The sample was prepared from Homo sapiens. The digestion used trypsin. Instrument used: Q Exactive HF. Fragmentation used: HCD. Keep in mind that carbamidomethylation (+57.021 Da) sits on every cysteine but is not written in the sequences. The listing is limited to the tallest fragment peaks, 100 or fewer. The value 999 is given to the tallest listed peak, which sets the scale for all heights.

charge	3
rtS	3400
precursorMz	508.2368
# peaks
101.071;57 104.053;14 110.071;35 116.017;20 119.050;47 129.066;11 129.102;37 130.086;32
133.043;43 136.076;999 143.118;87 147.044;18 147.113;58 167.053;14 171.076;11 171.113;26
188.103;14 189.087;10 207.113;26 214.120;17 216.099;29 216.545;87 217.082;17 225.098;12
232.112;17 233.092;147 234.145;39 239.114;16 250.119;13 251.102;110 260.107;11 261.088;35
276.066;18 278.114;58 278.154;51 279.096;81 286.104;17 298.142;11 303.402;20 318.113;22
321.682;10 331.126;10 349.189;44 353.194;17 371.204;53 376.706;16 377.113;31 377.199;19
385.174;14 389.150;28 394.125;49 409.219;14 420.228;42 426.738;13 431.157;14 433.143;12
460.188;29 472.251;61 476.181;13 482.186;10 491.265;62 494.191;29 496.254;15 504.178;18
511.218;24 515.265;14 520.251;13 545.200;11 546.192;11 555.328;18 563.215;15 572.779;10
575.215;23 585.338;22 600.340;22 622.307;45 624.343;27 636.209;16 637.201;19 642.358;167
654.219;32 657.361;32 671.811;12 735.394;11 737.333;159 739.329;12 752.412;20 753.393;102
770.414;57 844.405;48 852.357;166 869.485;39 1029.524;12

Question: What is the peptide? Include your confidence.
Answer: YNTDCVQGLTHSK
Match confidence: firm, 99%
Alternatives: none

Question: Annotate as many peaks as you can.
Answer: Imm-Q at 101.071, Imm-H at 110.071, y1-H2O at 129.102, y1-NH3 at 130.086, Imm-C(cam) at 133.043, Imm-Y at 136.076, internal GL-CO at 143.118, y1 at 147.113, internal GL at 171.113, internal NT-CO at 188.103, internal TD-CO at 189.087, internal NT at 216.099, internal TD at 217.082, internal HS at 225.098, y2 at 234.145, internal TH at 239.114, a2 at 250.119, b2-H2O at 260.107, b2-NH3 at 261.088, internal DC at 276.066, b2 at 278.114, y6^2 at 321.682, internal NTD at 331.126, y3-H2O at 353.194, y3 at 371.204, y7-H2O^2 at 376.706, internal TDC at 377.113, y7-NH3^2 at 377.199, internal GLTH at 409.219, y8-NH3^2 at 426.738, y4 at 472.251, b4-H2O at 476.181, b4 at 494.191, y9^2 at 515.265, y10^2 at 572.779, y5 at 585.338, y6-H2O at 624.343, b5-H2O at 636.209, b5-NH3 at 637.201, y6 at 642.358, b5 at 654.219, y12-NH3^2 at 671.811, y7-H2O at 752.412, y7-NH3 at 753.393, y7 at 770.414, y8 at 869.485, y9 at 1029.524
Probable second peptide in the scan: YDDMAAAMK, 2+, precursor 508.22. Ions: y2 at 278.154, b2 at 279.096, y3 at 349.189, b3 at 394.125, y4 at 420.228, y5 at 491.265, y6 at 622.307, y7 at 737.333, y8 at 852.357